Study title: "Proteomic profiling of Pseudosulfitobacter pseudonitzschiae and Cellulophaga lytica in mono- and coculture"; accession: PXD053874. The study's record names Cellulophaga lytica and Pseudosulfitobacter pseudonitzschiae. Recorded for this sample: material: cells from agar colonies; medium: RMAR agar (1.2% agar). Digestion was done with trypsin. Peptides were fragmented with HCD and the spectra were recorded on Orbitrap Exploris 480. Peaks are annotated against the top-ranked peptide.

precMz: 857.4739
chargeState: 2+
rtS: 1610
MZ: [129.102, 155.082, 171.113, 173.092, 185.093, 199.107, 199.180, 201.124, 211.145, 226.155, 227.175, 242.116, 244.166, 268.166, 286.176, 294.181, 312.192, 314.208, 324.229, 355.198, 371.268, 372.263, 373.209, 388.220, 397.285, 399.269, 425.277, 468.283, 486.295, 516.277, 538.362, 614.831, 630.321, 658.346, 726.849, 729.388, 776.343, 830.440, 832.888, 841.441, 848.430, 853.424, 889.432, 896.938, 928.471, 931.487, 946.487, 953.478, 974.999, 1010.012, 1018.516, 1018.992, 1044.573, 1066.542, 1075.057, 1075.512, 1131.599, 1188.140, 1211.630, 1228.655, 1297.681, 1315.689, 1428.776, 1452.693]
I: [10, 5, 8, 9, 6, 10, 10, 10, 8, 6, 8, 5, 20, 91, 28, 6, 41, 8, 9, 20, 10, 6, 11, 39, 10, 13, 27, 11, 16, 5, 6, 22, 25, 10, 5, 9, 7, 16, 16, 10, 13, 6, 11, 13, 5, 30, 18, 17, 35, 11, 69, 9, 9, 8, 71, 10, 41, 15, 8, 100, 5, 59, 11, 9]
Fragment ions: y4 at 388.22 | y5 at 516.28 | y6 at 630.32 | y7 at 729.39 | y8 at 830.44 | y9 at 931.49 | y10 at 1044.57 | y11 at 1131.60 | y12 at 1228.66 | y12²⁺ at 614.83 | y13 at 1315.69 | y13²⁺ at 658.35 | y14 at 1428.78 | b2 at 173.09 | b3 at 286.18 | b5 at 486.30 | y1-H2O at 129.10 | y12-NH3 at 1211.63 | y13-H2O at 1297.68 | b2-H2O at 155.08 | b3-H2O at 268.17 | b5-H2O at 468.28 | int(SP) at 185.09 | int(II-CO) at 199.18 | int(IS) at 201.12 | int(II) at 227.18 | int(PGS) at 242.12 | int(IIS) at 314.21
Call: ATIISPSLTTVNQPGSK, confident, 99%
Chemical formula: C74H128N20O26; Calculated mass: 1712.9309 Da; Error: +1.4 ppm; Matched intensity: 52%; Cleavages seen: 12 of 16; Organism: Cellulophaga lytica; Precursor neutral mass: 1712.933 Da
Probably co-isolated: TPLIISGPVPEGDRHEFNELKPK (3+), giving b2 at 199.11 | y2 at 244.17 | b3 at 312.19 | y3 at 372.26 | b4 at 425.28 | b5 at 538.36